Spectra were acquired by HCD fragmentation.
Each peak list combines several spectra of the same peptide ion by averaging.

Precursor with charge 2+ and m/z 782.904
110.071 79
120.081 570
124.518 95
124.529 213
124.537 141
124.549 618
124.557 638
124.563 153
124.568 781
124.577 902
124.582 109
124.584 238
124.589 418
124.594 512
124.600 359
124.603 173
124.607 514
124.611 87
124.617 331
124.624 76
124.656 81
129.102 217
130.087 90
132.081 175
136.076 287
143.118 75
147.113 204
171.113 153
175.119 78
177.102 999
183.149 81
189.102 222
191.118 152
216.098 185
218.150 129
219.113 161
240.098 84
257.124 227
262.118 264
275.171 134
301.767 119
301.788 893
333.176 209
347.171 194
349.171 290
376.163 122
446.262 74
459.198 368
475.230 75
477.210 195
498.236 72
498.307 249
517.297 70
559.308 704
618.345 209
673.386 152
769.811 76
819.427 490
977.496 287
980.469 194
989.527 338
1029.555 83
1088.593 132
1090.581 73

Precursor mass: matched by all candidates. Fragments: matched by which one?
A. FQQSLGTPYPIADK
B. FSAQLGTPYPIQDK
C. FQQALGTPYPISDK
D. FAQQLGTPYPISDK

The answer is D, FAQQLGTPYPISDK. Matching b and y ions: 3 for A, 1 for B, 7 for C and 9 for D.

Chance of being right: 0.99
Ion assignments:
ion	m/z
Imm-F	120.081
y1-H2O	129.102
y1-NH3	130.087
Imm-Y	136.076
y1	147.113
a2	191.118
b2	219.113
b3	347.171
y3	349.171
b4	475.230
y5	559.308
y7	819.427
y9	977.496
y10	1090.581